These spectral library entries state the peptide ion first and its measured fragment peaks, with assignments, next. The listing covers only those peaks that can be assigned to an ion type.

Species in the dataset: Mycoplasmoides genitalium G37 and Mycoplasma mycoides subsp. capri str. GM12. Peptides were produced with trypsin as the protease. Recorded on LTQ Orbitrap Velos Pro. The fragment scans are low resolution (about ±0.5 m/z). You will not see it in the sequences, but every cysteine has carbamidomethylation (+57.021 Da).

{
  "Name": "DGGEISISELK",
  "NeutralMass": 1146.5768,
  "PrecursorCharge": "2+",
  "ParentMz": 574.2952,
  "moz": [260.22, 359.16, 389.28, 444.35, 472.27, 473.29, 476.37, 559.39, 589.46, 654.46, 672.37, 676.50, 741.42, 759.57, 760.62, 772.63, 773.62, 789.61, 790.63, 870.51, 918.70, 975.76, 976.75, 983.63],
  "h": [21, 176, 66, 39, 262, 53, 201, 41, 124, 92, 54, 1000, 26, 35, 19, 82, 23, 445, 157, 22, 85, 43, 31, 22],
  "ann": ["y2", "b4", "y3", "a5", "b5", "b5 isotope", "y4", "b6", "y5", "b7-H2O", "b7", "y6", "b8-H2O", "b8", "b8 isotope", "y7-NH3", "y7-NH3 isotope", "y7", "y7 isotope", "b9-H2O", "y8", "y9", "y9 isotope", "b10-H2O"]
}
Confidence: 99%